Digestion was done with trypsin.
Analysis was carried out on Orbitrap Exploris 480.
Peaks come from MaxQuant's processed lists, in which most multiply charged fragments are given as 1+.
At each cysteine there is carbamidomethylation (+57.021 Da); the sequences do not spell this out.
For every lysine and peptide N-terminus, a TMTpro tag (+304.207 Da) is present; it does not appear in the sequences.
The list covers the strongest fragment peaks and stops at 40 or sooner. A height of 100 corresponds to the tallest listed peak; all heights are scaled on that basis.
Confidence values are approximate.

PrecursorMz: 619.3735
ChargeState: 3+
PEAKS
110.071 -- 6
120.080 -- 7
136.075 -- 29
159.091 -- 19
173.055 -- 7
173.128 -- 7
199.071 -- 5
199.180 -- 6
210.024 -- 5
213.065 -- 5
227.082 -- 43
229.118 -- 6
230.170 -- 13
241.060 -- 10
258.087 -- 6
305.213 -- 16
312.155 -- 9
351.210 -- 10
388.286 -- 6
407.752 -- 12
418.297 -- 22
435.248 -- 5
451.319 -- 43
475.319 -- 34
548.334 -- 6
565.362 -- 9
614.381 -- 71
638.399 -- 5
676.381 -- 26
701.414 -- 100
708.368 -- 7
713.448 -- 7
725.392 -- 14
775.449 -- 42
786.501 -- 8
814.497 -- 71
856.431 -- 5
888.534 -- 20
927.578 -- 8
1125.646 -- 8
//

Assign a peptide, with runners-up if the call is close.
1) LGPELLDTVYK (confidence 99%)

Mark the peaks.
Y immonium (136.075), internal LD (229.118), tag ion (305.213), y4 2+ (407.752), b1 (418.297), y1 (451.319), b2 (475.319), y2 (614.381), b4 (701.414), y3 (713.448), a5 (786.501), b5 (814.497), b6 (927.578), b8-H2O (1125.646)

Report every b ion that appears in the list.
b1, b2, b4, b5 and b6.

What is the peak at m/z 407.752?
The peak at m/z 407.752 is the ion y4 2+, which here means the last 4 residues (TVYK), charge 2+.

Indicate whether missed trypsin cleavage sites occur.
No.

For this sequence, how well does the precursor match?
Theory gives m/z 619.3723; the error is then +1.9 ppm.